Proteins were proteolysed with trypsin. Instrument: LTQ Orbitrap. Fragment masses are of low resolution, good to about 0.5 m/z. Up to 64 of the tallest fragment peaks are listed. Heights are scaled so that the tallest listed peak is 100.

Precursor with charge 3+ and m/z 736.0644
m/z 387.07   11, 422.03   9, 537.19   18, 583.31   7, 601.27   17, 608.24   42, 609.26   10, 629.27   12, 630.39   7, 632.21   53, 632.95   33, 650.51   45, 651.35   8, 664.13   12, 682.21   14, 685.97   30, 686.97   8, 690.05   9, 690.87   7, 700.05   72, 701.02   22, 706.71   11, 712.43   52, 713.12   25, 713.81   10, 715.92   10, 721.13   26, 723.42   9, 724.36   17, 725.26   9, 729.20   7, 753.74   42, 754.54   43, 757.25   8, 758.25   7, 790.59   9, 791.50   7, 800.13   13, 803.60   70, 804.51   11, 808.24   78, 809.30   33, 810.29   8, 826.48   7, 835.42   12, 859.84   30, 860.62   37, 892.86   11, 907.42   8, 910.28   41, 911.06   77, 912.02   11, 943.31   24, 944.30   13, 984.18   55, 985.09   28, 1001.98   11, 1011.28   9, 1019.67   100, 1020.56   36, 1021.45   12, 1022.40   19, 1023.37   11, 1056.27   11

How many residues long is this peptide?
Residue count: 22.

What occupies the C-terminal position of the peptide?
Lysine, K.

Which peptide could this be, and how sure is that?
APAFTLVGADLKDVSLADFAGK, 0.99

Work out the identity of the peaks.
387.07 b4, 422.03 y4, 537.19 y5, 583.31 b6-H2O, 601.27 b6, 608.24 y6, 609.26 y6+i, 632.21 y12^2, 650.51 b13^2, 682.21 b7-H2O, 690.05 y13^2, 700.05 b14^2 or b7, 712.43 y21^3, 721.13 y7, 729.20 a8, 753.74 y15^2, 757.25 b8, 800.13 b16^2, 803.60 y16^2, 808.24 y8, 809.30 y8+i, 826.48 b17-H2O^2, 835.42 b17^2, 859.84 y17^2, 892.86 b18^2, 907.42 y9, 910.28 y18^2, 943.31 b10, 944.30 b10+i, 984.18 y19^2, 1001.98 b20^2, 1019.67 y20^2, 1022.40 y10, 1023.37 y10+i, 1056.27 b11

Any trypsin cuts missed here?
Cleavage was missed after K12, for a total of 1.

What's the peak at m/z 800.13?
You are looking at b16^2 at m/z 800.13, which corresponds to the first 16 residues (APAFTLVGADLKDVSL), charge 2+.

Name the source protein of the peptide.
Thiol peroxidase (tpx, A0A7X2HRT5, Ralstonia pickettii), residues 24 to 45.